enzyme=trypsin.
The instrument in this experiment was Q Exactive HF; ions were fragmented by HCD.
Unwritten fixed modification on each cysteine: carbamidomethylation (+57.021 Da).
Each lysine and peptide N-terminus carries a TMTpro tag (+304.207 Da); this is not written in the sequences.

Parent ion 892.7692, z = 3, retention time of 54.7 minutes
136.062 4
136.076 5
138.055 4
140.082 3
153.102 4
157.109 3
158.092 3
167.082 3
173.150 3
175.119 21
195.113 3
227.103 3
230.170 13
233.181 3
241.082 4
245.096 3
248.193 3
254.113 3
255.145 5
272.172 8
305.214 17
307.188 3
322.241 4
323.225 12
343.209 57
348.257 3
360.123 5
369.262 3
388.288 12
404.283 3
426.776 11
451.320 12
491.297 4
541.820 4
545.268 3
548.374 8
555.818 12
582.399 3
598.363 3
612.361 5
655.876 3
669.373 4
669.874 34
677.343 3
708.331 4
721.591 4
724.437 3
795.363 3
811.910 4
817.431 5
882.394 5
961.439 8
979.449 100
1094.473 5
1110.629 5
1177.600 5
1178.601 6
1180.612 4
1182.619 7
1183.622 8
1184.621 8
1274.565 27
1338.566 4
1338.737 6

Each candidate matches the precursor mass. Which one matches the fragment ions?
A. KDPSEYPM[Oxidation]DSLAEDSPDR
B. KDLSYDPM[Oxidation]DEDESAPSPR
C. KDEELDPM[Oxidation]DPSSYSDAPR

Best fit: C
Count the b and y ions that match: 3 for A, 4 for B and 18 for C.

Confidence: 0.99
Fragment matches: 136.076 = immonium Y | 157.109 = y1-18 | 158.092 = y1-17 | 175.119 = y1 | 245.096 = int PM[Oxidation] | 255.145 = y2-17 | 272.172 = y2 | 305.214 = cleaved tag | 343.209 = y3 | 360.123 = int DPM[Oxidation] | 369.262 = b1^2+ | 426.776 = b2^2+ | 491.297 = b3^2+ | 545.268 = y5 | 555.818 = b4^2+ | 612.361 = b5^2+ | 669.874 = b6^2+ | 708.331 = y6 | 795.363 = y7 | 882.394 = y8 | 961.439 = y9-18 | 979.449 = y9 | 1094.473 = y10 | 1110.629 = b4 | 1274.565 = y12-64 | 1338.566 = y12 | 1338.737 = b6